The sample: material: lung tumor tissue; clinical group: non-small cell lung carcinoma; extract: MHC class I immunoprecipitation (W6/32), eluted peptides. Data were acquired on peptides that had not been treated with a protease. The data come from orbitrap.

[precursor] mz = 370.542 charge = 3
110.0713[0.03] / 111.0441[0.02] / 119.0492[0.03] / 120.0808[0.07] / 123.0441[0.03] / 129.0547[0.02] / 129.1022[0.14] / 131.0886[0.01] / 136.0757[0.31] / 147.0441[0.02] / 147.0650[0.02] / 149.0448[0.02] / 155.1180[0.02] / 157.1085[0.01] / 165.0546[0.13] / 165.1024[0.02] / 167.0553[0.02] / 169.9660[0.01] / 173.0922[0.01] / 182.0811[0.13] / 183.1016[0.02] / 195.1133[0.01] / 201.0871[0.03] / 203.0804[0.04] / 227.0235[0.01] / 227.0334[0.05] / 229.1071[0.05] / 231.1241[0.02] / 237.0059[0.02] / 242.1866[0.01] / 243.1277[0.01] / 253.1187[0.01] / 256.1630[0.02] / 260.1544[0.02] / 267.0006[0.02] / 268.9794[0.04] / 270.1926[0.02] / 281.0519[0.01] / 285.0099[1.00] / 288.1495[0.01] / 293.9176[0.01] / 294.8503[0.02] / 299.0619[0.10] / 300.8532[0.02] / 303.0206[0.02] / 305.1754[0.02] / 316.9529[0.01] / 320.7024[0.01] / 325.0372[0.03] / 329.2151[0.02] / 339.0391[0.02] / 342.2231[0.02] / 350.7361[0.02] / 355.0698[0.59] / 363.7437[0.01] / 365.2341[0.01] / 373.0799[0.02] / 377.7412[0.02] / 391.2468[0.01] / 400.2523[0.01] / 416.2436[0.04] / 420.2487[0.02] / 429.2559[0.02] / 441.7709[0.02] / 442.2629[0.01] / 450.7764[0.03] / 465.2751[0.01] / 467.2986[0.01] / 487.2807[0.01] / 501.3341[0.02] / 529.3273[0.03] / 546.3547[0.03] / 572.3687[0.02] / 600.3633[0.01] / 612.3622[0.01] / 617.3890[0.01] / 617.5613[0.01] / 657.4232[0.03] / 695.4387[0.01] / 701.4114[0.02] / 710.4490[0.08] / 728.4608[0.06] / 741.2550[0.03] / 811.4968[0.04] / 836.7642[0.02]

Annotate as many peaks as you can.
136.0757 imm(Y); 182.0811 y1; 253.1187 y2; 256.1630 b4-18^2+; 260.1544 a2; 288.1495 b2; 320.7024 b5-17^2+; 329.2151 b5^2+; 416.2436 b3; 420.2487 b7-18^2+; 429.2559 b7^2+; 501.3341 a4; 529.3273 b4; 657.4232 b5; 710.4490 b6-18; 728.4608 b6

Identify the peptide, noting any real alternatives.
RMKLKAEAY, probability 0.99